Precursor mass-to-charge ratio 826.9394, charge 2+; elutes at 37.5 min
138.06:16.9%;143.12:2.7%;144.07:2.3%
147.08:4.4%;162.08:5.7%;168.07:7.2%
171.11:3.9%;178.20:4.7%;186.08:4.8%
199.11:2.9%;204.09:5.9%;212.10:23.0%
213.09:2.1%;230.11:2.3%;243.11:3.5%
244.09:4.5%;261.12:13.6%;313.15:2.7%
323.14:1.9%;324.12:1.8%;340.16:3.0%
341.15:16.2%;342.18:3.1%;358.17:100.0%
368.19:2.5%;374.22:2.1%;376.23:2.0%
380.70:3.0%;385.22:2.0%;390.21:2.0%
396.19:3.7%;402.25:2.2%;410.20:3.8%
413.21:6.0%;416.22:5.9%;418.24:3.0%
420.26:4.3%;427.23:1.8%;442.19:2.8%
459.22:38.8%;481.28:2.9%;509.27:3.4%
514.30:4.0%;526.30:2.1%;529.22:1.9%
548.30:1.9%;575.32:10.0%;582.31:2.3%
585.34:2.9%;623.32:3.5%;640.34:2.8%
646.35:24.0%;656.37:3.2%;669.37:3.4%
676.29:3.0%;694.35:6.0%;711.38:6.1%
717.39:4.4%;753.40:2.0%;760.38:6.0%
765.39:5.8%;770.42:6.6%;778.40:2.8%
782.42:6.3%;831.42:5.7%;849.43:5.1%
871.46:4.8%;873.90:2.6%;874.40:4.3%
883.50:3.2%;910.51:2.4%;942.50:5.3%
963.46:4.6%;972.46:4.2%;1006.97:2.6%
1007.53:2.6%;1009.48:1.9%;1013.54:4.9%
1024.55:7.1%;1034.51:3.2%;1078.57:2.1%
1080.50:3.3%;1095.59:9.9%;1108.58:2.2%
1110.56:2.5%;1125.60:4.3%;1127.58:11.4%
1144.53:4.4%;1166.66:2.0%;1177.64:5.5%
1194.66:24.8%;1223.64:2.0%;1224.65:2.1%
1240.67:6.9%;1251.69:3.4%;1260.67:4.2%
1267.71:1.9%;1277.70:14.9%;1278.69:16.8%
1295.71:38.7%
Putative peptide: AVGNALNAAKNAVTPNQ - 99%
Modifications: none; Formula: C69H117N23O24; Calculated monoisotopic mass: 1651.8642 Da; Mass error: +0.0 ppm; Matched intensity: 66%; Bond coverage: 14 of 16; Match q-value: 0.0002; Protein match: Uncharacterized protein (LOC112290713, A9S6V7)
Fragment assignments: 147.08 y1 | 261.12 y2 | 358.17 y3 | 459.22 y4 | 871.46 y8 | 942.50 y9 | 1013.54 y10 | 1127.58 y11 | 1240.67 y12 | 171.11 b2 | 342.18 b4 | 413.21 b5 | 526.30 b6 | 640.34 b7 | 711.38 b8 | 782.42 b9 | 910.51 b10 | 1024.55 b11 | 1095.59 b12 | 548.30 b12^2 | 1194.66 b13 | 1295.71 b14 | 243.11 y2-18 | 244.09 y2-17 | 340.16 y3-18 | 341.15 y3-17 | 442.19 y4-17 | 427.23 y8-18^2 | 1110.56 y11-17 | 1223.64 y12-17 | 396.19 b5-17 | 509.27 b6-17 | 623.32 b7-17 | 694.35 b8-17 | 765.39 b9-17 | 1007.53 b11-17 | 1078.57 b12-17 | 1177.64 b13-17 | 1277.70 b14-18 | 1278.69 b14-17 | 143.12 a2 | 385.22 a5 | 1166.66 a13 | 1267.71 a14 | 199.11 TP internal | 212.10 PN internal | 313.15 TPN internal | 1224.65 y12-17 iso1

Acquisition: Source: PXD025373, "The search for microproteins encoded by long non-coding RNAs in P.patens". Taxon: Physcomitrium patens. Recorded for this sample: material: gametophore; extract: endogenous peptides. No protease was added before measurement. Acquisition details: instrument Q Exactive HF, fragmentation HCD.